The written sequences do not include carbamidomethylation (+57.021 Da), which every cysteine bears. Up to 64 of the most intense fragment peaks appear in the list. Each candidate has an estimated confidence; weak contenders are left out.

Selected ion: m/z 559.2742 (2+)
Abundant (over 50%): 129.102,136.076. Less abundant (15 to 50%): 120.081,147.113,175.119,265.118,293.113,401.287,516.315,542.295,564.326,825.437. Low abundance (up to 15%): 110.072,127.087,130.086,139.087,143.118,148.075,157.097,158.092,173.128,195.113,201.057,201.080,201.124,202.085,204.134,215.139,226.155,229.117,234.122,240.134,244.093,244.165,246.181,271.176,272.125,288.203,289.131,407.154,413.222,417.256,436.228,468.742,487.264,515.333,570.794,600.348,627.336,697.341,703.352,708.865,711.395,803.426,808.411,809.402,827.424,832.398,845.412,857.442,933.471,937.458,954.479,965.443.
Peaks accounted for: 120.081 -> imm F; 129.102 -> y1-H2O+; 130.086 -> y1-NH3+; 136.076 -> imm Y; 147.113 -> y1+; 244.093 -> internal EN; 265.118 -> a2+; 293.113 -> b2+; 407.154 -> b3+; 413.222 -> y6++; 417.256 -> y3+; 468.742 -> y7-H2O++; 564.326 -> y4+; 711.395 -> y5+; 808.411 -> y6-NH3+; 825.437 -> y6+; 937.458 -> y7-NH3+; 954.479 -> y7+
Rank 1: YENFFNRK [99%]
Mods: none | Calculated monoisotopic mass: 1116.5352 Da | Mass error: -1.2 ppm | Share of listed intensity explained: 48% | Bonds covered: 6 of 7 | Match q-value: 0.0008 | Taxon: Tenebrio molitor

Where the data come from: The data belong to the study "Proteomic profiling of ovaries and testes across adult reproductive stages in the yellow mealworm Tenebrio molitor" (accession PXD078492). Organism: Tenebrio molitor. Experimental condition: material: ovary; time: 1 days post-eclosion. The proteins underwent trypsin digestion. Measured on Q Exactive HF (HCD).